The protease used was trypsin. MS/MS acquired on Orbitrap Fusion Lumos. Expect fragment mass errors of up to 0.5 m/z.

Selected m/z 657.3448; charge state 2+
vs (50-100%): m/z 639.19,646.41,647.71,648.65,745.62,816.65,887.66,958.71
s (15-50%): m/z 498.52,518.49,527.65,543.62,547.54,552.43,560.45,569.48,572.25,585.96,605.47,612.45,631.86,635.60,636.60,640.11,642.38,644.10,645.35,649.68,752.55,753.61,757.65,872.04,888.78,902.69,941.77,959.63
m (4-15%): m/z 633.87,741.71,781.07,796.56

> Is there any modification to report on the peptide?
No, there is none to report.

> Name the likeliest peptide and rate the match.
GNAIAAAVQDVER (confidence 0.99)

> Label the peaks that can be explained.
498.52: b6
518.49: y4
569.48: b7
646.41: y5
648.65: precursor-H2O++
745.62: y6
796.56: b9
816.65: y7
887.66: y8
888.78: y8 M+1
958.71: y9
959.63: y9 M+1

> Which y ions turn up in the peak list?
y4, y5, y6, y7, y8 and y9.

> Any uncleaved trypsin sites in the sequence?
Zero missed sites.

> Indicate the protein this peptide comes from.
CBS domain-containing protein (SELMODRAFT_149040, D8RQF3), residues 173 to 185; the same sequence is also encoded elsewhere (other genes: 1).